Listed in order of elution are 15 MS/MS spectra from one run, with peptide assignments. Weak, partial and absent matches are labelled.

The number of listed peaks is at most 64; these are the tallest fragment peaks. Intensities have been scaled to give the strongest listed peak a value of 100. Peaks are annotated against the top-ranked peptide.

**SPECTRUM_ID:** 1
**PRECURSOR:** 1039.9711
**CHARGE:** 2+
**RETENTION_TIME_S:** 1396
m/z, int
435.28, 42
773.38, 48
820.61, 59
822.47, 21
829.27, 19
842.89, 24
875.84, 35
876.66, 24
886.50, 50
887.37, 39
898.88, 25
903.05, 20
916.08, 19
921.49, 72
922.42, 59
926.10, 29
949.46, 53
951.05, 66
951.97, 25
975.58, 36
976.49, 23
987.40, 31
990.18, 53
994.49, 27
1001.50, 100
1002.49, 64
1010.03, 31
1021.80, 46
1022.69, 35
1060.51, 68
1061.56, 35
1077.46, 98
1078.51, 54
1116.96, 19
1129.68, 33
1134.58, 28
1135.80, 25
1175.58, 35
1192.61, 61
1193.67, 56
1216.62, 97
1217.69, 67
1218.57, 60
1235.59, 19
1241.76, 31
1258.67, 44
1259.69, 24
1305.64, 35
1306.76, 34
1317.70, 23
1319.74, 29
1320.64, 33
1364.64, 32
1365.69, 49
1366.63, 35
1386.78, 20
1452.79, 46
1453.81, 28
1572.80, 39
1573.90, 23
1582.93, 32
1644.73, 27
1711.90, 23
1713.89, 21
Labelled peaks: 435.28 y3 +C[+57.0215]KK | 820.61 y8 | 949.46 y9 +E | 1077.46 y10 +Q | 1192.61 y11 +D | 1305.64 y12 +I | 1452.79 y13 +F | 921.49 y16^2 +MEE | 990.18 y17^2 +H | 773.38 b6 | 886.50 b7 +I | 1001.50 b8 +D | 1129.68 b9 +Q | 1258.67 b10 +E | 1572.80 b14 | 822.47 b15^2 +A | 1002.49 b8 M+1 | 1078.51 y10 M+1 | 1193.67 y11 M+1 | 1259.69 b10 M+1 | 1306.76 y12 M+1 | 1453.81 y13 M+1 | 1573.90 b14 M+1
Best match: VHMEEFIDQEGGAEAC[+57.0215]KK via the M+1 peak (very high, 99%)
Modified residues: carbamidomethylation on C16
Share of listed intensity explained: 44%

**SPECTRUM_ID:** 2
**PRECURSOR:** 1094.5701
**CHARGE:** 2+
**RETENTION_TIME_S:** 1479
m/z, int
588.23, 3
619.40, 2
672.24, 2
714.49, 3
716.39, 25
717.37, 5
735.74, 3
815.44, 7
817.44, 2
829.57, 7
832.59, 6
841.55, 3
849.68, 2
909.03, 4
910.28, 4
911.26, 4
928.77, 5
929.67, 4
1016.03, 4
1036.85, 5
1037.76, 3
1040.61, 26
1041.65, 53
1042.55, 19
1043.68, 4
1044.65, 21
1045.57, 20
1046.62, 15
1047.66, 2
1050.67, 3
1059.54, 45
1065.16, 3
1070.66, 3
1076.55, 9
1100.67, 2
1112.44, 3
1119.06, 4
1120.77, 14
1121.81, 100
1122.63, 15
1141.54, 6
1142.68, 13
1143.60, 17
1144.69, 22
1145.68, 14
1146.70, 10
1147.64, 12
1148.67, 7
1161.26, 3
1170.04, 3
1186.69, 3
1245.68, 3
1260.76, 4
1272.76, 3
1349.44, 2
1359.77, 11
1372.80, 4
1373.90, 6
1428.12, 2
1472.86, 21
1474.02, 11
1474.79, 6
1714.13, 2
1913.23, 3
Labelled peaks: 619.40 y6 | 716.39 y7 +P | 829.57 y8 +L | 1041.65 y10 +IV | 1272.76 y13 +SSG | 1373.90 y14 +T | 714.49 b6 | 815.44 b7 +T | 1147.64 b11 | 1260.76 b12 +I | 1359.77 b13 +V | 1472.86 b14 +L | 717.37 y7 M+1 | 1042.55 y10 M+1 | 1148.67 b11 M+1 | 1474.02 b14 M+1
Best match: VKEEEVTTSSGIVLPGSAQEK (very high, 99%)
Modified residues: none
Share of listed intensity explained: 30%

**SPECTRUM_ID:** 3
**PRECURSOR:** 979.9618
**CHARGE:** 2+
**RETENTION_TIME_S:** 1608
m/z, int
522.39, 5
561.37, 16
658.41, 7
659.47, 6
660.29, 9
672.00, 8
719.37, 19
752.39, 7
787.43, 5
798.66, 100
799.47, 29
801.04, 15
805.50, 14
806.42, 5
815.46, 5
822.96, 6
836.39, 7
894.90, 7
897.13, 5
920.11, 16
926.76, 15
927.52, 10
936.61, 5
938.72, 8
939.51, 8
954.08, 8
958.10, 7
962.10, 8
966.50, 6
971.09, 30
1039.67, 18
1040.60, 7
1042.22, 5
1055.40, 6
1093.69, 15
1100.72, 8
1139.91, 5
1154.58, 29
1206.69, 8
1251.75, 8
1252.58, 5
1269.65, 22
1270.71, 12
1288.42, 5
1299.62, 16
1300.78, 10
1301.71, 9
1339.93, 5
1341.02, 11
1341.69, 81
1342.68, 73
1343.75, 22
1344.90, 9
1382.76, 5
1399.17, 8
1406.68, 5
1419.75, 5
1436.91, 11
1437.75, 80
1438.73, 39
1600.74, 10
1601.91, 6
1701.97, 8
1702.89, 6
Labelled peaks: 561.37 y5 | 660.29 y6 +V | 1039.67 y9 +TMF | 1154.58 y10 +D | 1269.65 y11 +N[+0.9840] | 1437.75 y13 +PA | 1600.74 y14 +Y | 801.04 y14^2 | 1701.97 y15 +T | 522.39 b4 | 805.50 b7 +PAN[+0.9840] | 1299.62 b11 | 1251.75 y11-H2O | 1419.75 y13-H2O | 787.43 b7-H2O | 719.37 y13^2 or b13-H2O^2 | 971.09 precursor-H2O^2 | 806.42 b7 M+1 | 1040.60 y9 M+1 | 1270.71 y11 M+1 | 1300.78 b11 M+1 | 1438.73 y13 M+1 | 1601.91 y14 M+1 | 1702.89 y15 M+1
Best match: KETYPAN[+0.9840]DTMFVGETVR (very high, 99%)
Modified residues: deamidation on N7
Share of listed intensity explained: 41%

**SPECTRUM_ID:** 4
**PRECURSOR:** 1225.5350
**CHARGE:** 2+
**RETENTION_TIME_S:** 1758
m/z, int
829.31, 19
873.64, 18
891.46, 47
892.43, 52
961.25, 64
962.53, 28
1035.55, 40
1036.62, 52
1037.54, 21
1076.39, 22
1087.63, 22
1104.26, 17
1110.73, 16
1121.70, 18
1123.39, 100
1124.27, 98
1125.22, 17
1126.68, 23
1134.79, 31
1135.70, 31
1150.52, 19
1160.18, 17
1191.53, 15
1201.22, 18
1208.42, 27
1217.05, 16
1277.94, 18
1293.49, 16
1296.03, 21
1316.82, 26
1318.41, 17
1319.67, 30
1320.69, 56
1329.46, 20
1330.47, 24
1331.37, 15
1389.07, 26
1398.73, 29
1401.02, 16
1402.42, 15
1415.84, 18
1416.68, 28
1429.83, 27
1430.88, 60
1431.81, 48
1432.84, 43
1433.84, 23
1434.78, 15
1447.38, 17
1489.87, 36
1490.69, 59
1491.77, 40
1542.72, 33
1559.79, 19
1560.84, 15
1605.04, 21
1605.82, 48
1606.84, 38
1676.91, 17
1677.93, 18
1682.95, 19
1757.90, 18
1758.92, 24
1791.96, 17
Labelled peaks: 891.46 y8 | 1035.55 y10 +GS | 1134.79 y11 +V | 1319.67 y13 +GQ | 1489.87 y15 +GI | 1605.04 y16 +N[+0.9840] | 961.25 b9 | 1316.82 b13 | 1559.79 b16 +VGS | 829.31 b8-NH3 | 1398.73 b14-NH3 | 1415.84 b14 or y14-NH3 | 1560.84 b16 M+1
Best match: NVGEMEDAN[+0.9840]GIGQVGSPAC[+57.0215]GDIMK (low, 60%); or NVGEMEDANGIGQ[+0.9840]VGSPAC[+57.0215]GDIMK (very low, 15%); or other (very low, 25%)
The doubt is over which residue is modified.

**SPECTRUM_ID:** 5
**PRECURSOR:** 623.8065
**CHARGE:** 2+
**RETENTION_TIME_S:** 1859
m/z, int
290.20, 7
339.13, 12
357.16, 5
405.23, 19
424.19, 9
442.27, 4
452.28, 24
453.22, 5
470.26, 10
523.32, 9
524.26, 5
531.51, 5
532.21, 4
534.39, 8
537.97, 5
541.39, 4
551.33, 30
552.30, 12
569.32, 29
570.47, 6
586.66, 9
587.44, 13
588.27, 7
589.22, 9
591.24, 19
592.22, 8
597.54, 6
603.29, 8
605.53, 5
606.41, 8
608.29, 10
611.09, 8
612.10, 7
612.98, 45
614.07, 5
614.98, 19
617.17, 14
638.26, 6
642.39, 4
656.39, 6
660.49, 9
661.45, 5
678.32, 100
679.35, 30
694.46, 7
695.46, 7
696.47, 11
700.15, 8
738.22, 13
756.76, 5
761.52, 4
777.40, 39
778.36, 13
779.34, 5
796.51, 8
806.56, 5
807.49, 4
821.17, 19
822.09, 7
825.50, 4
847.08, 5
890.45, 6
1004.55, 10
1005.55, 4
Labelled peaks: 290.20 y2 +DR | 405.23 y3 +N[+0.9840] | 591.24 y4 +W | 678.32 y5 +S | 777.40 y6 +V | 890.45 y7 +L | 1004.55 y8 +N | 357.16 b3 +ELN | 470.26 b4 +L | 569.32 b5 +V | 656.39 b6 +S | 339.13 b3-H2O | 452.28 b4-H2O | 551.33 b5-H2O | 825.50 b7-NH3 | 442.27 a4 | 541.39 a5 | 614.98 precursor-H2O^2 | 570.47 b5 M+1 | 592.22 y4 M+1 | 679.35 y5 M+1 | 778.36 y6 M+1 | 1005.55 y8 M+1
Best match: ELNLVSWN[+0.9840]DR (very high, 98%)
Modified residues: deamidation on N8
Share of listed intensity explained: 54%

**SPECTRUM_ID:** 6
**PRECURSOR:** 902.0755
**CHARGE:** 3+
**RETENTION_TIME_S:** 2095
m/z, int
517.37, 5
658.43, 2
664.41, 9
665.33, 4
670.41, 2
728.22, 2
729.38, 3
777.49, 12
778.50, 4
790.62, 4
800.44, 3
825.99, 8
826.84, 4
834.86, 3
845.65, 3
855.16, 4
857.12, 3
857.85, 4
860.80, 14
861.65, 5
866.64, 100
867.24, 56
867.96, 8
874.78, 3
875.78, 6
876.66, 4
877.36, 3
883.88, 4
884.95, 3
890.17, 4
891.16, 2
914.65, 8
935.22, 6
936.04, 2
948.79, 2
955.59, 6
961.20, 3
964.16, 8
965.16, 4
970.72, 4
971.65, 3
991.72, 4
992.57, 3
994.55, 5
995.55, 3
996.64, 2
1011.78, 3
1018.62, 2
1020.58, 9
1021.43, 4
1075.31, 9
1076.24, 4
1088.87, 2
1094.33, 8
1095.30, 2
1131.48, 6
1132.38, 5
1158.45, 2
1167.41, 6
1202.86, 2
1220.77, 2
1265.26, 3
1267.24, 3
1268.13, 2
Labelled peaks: 517.37 y4 | 664.41 y5 +F | 777.49 y6 +L | 670.41 y11^2 | 914.65 b16^2 | 964.16 b17^2 +V | 778.50 y6 M+1
Best match: YDAMALGNHEFDYGQDVLFENVR via the M+1 peak (very high, 98%)
Modified residues: none
Share of listed intensity explained: 11%

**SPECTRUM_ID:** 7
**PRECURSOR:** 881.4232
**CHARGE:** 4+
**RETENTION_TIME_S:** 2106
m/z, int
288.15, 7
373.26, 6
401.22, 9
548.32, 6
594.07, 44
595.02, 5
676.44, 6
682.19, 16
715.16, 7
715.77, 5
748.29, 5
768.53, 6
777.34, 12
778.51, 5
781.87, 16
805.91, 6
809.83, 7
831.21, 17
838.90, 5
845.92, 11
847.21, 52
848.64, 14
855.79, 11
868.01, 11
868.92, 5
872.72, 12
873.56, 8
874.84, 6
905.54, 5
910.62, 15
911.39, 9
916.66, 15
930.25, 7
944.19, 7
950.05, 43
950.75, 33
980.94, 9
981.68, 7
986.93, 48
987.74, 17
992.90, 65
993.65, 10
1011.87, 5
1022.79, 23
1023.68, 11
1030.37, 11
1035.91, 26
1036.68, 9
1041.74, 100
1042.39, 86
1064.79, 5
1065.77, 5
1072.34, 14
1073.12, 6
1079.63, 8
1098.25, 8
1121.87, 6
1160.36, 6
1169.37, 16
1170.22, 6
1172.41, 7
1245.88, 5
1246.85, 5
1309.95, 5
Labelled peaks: 768.53 y6 | 594.07 y10^2 | 848.64 y15^2 | 930.25 y16^2 +Y | 682.19 y18^3 +GQ | 1072.34 y19^2 +V | 715.16 y19^3 | 1121.87 y20^2 +V | 748.29 y20^3 | 1172.41 y21^2 +T | 781.87 y21^3 | 1245.88 y22^2 +F | 950.05 y25^3 +TQQ | 1041.74 y27^3 +FQ | 1079.63 y28^3 +I | 288.15 b3 +N[+0.9840]GD | 401.22 b4 +I | 548.32 b5 +F | 676.44 b6 +Q | 777.34 b7 +T | 993.65 b18^2 | 1169.37 b21^2 +HVD | 1022.79 y18^2 or b27^3 | 778.51 b7 M+1
Best match: N[+0.9840]GDIFQTQQFTVVGQYGTHVDAPIHFYPEGR (high, 95%)
Modified residues: deamidation on N1
Share of listed intensity explained: 40%

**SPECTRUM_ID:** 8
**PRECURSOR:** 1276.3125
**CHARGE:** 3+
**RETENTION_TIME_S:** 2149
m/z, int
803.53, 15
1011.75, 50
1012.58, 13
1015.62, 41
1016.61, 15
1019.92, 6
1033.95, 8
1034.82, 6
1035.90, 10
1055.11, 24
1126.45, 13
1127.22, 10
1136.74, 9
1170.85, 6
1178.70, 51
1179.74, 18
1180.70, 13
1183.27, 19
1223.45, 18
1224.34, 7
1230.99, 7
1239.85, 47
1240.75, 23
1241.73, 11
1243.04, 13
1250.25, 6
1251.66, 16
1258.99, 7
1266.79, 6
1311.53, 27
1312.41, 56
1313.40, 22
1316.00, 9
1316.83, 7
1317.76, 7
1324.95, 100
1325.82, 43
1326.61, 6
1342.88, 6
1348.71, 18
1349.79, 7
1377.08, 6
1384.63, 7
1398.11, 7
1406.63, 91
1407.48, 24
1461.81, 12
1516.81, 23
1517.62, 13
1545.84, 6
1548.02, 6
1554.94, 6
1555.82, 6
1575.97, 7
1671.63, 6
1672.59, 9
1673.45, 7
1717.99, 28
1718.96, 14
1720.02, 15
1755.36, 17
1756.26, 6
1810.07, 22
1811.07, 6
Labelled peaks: 803.53 y7 | 1015.62 y9 +PD | 1178.70 y10 +Y | 1348.71 y12 +AV | 1461.81 y13 +L | 1136.74 y21^2 | 1243.04 y23^2 +PD | 1548.02 y28^2 | 1342.88 b11 | 1554.94 b13 +PD | 1126.45 b20^2 | 1183.27 b21^2 +L | 1239.85 b22^2 +L | 1324.95 b24^2 +AV | 1406.63 b25^2 +Y | 1755.36 b31^2 | 1316.00 b24-H2O^2 | 1016.61 y9 M+1 | 1179.74 y10 M+1 | 1349.79 y12 M+1 | 1555.82 b13 M+1
Best match: KVDYLIVNHMEPDHSSSIADLLAVYPDMQIIGNK via the M+1 peak (high, 85%); or other (very low, 15%)
Modified residues: none
Share of listed intensity explained: 46%

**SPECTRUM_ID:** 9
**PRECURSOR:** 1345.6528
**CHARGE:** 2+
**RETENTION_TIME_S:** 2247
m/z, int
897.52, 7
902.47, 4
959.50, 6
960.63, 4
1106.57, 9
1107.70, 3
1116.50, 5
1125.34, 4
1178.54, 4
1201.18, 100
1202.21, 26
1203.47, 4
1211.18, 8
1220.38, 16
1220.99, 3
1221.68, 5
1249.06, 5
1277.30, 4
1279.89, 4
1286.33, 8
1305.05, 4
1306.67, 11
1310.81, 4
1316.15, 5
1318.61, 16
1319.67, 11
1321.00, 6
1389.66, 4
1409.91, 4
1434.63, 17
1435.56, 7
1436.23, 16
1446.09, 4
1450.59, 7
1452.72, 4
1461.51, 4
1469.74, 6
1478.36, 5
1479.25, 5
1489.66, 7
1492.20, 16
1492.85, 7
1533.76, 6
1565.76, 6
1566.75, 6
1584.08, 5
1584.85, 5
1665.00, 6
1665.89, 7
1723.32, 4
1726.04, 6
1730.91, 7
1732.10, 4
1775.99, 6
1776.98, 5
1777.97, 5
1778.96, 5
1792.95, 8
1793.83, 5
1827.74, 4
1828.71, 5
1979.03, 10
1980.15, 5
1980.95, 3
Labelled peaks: 902.47 y8 | 959.50 y9 +G | 1106.57 y10 +F | 1319.67 y12 +VN | 1792.95 y17 | 1979.03 y19 +SV | 1201.18 y23^2 | 897.52 b9 | 1469.74 b15 | 1730.91 b17 +NF | 1221.68 b13-H2O | 1452.72 b15-NH3 | 1566.75 b16-NH3 | 960.63 y9 M+1 | 1732.10 b17 M+1 | 1793.83 y17 M+1 | 1980.15 y19 M+1
Best match: MGVPQVVSVGAVDMVNFGPMDSVPEK via the M+1 peak (high, 90%)
Modified residues: none
Share of listed intensity explained: 38%

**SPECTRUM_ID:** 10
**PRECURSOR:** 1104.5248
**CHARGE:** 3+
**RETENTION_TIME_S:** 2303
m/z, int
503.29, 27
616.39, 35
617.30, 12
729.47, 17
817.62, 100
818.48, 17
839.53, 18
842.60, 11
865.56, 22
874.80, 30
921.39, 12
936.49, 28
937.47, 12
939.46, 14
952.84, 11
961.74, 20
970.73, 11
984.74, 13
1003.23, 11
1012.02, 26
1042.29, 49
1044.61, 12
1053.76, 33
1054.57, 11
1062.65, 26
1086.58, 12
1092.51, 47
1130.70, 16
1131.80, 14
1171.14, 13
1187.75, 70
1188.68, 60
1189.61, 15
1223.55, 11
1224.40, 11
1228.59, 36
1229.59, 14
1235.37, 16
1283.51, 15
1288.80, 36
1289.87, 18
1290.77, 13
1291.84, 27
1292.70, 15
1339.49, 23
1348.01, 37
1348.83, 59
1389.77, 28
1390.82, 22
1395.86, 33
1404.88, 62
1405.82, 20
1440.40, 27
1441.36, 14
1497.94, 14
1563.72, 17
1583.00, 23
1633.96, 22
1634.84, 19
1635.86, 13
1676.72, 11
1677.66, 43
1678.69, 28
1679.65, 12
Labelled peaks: 503.29 y5 | 616.39 y6 +I | 729.47 y7 +I | 842.60 y8 +L | 970.73 y9 +Q | 1130.70 y10 +C[+57.0215] | 1187.75 y11 +G | 1288.80 y12 +T | 1389.77 y13 +T | 1633.96 y15 +PF | 817.62 y15^2 | 874.80 y16^2 +N | 984.74 y18^2 +GY | 1042.29 y19^2 +N[+0.9840] | 1223.55 y22^2 +AYE | 936.49 b9 | 1228.59 b11 +YE | 1563.72 b14 +N[+0.9840]GY | 1677.66 b15 +N | 839.53 b15^2 | 1012.02 b18^2 +PFT | 1062.65 b19^2 +T | 1171.14 b21^2 +GC[+57.0215] | 1235.37 b22^2 +Q | 1291.84 b23^2 +L | 1348.01 b24^2 +I | 1404.88 b25^2 +I | 1440.40 b26^2 +A | 1497.94 b27^2 +D | 1583.00 b29^2 +GL | 1053.76 b19-H2O^2 | 1395.86 b25-H2O^2 | 865.56 b8 or y16-H2O^2 | 961.74 b17^2 or y26^3 | 617.30 y6 M+1 | 937.47 b9 M+1 | 1131.80 y10 M+1 | 1188.68 y11 M+1 | 1229.59 b11 M+1 | 1289.87 y12 M+1 | 1390.82 y13 M+1 | 1634.84 y15 M+1 | 1678.69 b15 M+1
Best match: DALEHLDAAYEN[+0.9840]GYNPFTTGC[+57.0215]QLIIADGLK via the M+1 peak (moderate, 80%); or DALEHLDAAYENGYN[+0.9840]PFTTGC[+57.0215]QLIIADGLK via the M+1 peak (very low, 10%)

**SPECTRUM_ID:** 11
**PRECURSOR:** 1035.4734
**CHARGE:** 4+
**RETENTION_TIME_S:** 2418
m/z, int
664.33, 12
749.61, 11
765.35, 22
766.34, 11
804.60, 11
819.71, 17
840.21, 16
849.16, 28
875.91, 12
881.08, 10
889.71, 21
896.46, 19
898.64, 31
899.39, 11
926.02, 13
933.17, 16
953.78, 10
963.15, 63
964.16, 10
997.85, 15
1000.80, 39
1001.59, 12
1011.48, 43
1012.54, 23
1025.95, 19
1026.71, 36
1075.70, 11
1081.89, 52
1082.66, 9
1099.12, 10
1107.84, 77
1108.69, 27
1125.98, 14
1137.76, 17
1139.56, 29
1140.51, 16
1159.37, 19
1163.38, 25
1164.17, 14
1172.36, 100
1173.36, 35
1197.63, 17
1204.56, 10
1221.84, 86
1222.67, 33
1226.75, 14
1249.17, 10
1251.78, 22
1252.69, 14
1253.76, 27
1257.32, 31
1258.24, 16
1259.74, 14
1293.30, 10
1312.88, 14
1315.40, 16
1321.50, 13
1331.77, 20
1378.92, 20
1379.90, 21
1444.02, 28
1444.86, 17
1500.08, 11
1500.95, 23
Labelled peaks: 664.33 y6 | 765.35 y7 +T | 896.46 y8 +M | 1011.48 y9 +D | 1139.56 y10 +Q | 933.17 y16^2 | 1025.95 y18^2 +GE | 1107.84 y19^2 +Y | 1172.36 y20^2 +E | 1221.84 y21^2 +V | 1257.32 y22^2 +A | 1321.50 y23^2 +Q | 1378.92 y24^2 +D | 749.61 b14^2 | 849.16 b16^2 +QA | 898.64 b17^2 +V | 963.15 b18^2 +E | 1315.40 b24^2 | 1379.90 b25^2 +E | 1444.02 b26^2 +Q | 1000.80 b27^3 +L | 1081.89 b29^3 +QD | 1137.76 b21^2 or y30^3 | 766.34 y7 M+1 | 1012.54 y9 M+1 | 1140.51 y10 M+1
Best match: IKDGAQDTFGDAYDQAVEYGENLKEQLQDMTDSVTDK via the M+1 peak (moderate, 75%); or IKDGAQDTFGDAYDQAVEYGEN[+0.9840]LKEQLQDMTDSVTDK (very low, 10%); or other (very low, 15%)
The 1 Da shift has two readings: isotope or deamidation.

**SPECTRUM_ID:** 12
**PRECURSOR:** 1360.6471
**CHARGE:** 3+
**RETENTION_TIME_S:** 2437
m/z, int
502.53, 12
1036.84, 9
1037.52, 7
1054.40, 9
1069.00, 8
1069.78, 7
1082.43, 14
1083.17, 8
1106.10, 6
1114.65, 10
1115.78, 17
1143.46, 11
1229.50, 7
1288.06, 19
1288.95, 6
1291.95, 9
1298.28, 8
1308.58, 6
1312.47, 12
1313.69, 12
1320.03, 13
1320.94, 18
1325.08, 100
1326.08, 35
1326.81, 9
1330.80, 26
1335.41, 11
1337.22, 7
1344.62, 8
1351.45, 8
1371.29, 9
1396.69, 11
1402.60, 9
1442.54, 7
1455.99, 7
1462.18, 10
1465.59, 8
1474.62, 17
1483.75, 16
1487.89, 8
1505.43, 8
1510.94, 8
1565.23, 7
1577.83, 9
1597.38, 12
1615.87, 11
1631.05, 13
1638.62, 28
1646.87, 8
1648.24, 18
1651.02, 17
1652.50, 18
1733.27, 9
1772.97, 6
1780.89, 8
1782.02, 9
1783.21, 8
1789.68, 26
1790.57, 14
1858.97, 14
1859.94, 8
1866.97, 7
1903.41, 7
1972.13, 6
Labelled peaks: 502.53 y4 | 1114.65 y10 | 1325.08 y12 +PL | 1858.97 y17 | 1972.13 y18 +I | 1229.50 b11 | 1330.80 b12 +T | 1615.87 b15 +ATI | 1597.38 b29^2 | 1646.87 b30^2 +V | 1733.27 b32^2 +GD | 1789.68 b33^2 +L | 1652.50 y30-H2O^2 | 1313.69 b12-NH3 | 1036.84 y28^3 or y19^2 | 1326.08 y12 M+1 | 1859.94 y17 M+1
Best match: N[+0.9840]GQLAC[+57.0215]IVDKETATIDYLTIC[+57.0215]DDGSPLPMVGDLPEKE via the M+1 peak (low, 60%); or other (low, 40%)

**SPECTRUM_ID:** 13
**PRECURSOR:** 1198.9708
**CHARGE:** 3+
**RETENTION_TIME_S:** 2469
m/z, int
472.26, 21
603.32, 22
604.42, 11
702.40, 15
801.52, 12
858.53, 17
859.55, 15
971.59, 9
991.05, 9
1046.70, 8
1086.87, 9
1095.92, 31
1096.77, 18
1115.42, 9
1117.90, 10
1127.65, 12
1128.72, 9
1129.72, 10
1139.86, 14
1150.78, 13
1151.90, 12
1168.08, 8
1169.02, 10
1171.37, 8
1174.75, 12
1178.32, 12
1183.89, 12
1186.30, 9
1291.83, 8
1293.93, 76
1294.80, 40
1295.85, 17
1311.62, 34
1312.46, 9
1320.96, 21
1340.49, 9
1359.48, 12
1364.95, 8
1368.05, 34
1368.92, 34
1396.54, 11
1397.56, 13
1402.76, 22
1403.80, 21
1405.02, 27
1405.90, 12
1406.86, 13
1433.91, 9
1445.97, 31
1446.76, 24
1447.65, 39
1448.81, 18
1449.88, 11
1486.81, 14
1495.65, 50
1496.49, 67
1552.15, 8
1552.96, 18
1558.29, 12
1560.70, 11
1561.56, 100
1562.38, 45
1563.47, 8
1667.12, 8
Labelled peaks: 472.26 y4 | 603.32 y5 +M | 702.40 y6 +V | 801.52 y7 +V | 858.53 y8 +G | 971.59 y9 +I | 1127.65 y11 +GV | 1402.76 y14 +SST | 1364.95 y27^2 | 1447.65 b15 | 1046.70 b21^2 | 1095.92 b22^2 +V | 1139.86 b23^2 +S | 1311.62 b27^2 | 1368.05 b28^2 +I | 1445.97 b30^2 +GV | 1495.65 b31^2 +V | 1561.56 b32^2 +M | 1486.81 b31-H2O^2 | 604.42 y5 M+1 | 1128.72 y11 M+1 | 1403.80 y14 M+1 | 1448.81 b15 M+1
Best match: HVEQTAGAAAELLGVSTQ[+0.9840]DVLVSSTGVIGVVMPIDK via the M+2 peak (low, 55%); or HVEQTAGAAAELLGVSTQDVLVSSTGVIGVVMPIDK via the M+3 peak (very low, 25%); or HVEQ[+0.9840]TAGAAAELLGVSTQDVLVSSTGVIGVVMPIDK via the M+2 peak (very low, 10%)
The 1 Da shift has two readings: isotope or deamidation.

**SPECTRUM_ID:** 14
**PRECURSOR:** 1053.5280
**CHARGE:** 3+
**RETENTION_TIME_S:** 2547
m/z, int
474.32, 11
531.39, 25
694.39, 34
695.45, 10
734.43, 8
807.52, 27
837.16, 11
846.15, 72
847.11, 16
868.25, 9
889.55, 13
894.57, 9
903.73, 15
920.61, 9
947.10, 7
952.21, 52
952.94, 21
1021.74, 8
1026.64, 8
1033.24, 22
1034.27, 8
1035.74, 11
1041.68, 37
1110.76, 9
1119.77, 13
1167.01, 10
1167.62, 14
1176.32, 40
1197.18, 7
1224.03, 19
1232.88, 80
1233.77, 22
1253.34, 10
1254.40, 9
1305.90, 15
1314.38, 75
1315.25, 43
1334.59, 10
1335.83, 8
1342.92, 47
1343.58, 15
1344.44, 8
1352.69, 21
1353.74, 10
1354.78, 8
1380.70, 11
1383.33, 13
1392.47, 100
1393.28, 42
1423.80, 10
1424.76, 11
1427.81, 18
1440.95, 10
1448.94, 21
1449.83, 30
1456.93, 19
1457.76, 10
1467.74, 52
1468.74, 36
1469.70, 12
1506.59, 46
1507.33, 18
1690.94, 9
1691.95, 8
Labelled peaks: 474.32 y4 | 531.39 y5 +G | 694.39 y6 +Y | 807.52 y7 +L | 920.61 y8 +L | 1021.74 y9 +T | 1423.80 y13 | 1690.94 y16 +PGL | 846.15 y16^2 | 889.55 y17^2 +S | 1343.58 y25^2 | 1380.70 b12 | 1467.74 b13 +S | 734.43 b13^2 | 868.25 b16^2 +PGL | 903.73 b17^2 +A | 947.10 b18^2 +S | 1119.77 b21^2 +DET | 1176.32 b22^2 +L | 1232.88 b23^2 +L | 1314.38 b24^2 +Y | 1342.92 b25^2 +G | 1392.47 b26^2 +V | 1456.93 b27^2 +E | 1506.59 b28^2 +V | 837.16 y16-H2O^2 | 894.57 b17-H2O^2 | 1110.76 b21-H2O^2 | 1383.33 b26-H2O^2 | 1352.69 y12 or a12 | 695.45 y6 M+1 | 1424.76 y13 M+1 | 1468.74 b13 M+1 | 1691.95 y16 M+1
Best match: DIDEMIQALDHVSPGLASDETLLYGVEVK via the M+1 peak (very high, 99%)
Modified residues: none
Share of listed intensity explained: 63%

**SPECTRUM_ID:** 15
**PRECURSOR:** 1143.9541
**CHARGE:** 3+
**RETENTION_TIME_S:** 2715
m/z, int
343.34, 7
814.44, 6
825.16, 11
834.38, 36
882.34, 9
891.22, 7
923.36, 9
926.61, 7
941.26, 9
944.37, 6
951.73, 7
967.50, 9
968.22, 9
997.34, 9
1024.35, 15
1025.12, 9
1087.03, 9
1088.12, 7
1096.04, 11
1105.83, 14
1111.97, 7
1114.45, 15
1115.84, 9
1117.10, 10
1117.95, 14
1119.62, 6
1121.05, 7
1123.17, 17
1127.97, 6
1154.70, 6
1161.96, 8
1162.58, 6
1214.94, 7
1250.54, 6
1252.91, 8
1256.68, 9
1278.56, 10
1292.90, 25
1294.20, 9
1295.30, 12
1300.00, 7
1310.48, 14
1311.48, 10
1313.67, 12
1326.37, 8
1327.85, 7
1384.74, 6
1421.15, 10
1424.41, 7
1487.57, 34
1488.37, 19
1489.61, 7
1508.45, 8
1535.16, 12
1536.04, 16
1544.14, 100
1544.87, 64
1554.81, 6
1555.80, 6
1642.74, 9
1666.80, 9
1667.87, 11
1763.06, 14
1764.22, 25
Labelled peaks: 343.34 y3 +PVK | 926.61 y8 | 1154.70 y10 +DI | 1763.06 y16 | 882.34 y16^2 | 1421.15 b15 | 834.38 b17^2 +FV | 1764.22 b18 +P | 1024.35 b21^2 +AVL | 1487.57 b29^2 | 1544.14 b30^2 +I | 1161.96 b12-NH3 | 825.16 b17-H2O^2 | 1300.00 b26-H2O^2 | 1535.16 b30-H2O^2
Best match: GEPAGFHAIQGIGANFVPAVLDLDIIDEIIPVK via the M+1 peak (moderate, 80%); or other (very low, 20%)

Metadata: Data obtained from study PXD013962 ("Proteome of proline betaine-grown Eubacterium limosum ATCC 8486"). The biological source of the sample is Eubacterium limosum. Proteins were digested with trypsin. Acquisition instrument: Orbitrap Fusion. Fragment m/z values are accurate only to about 0.5.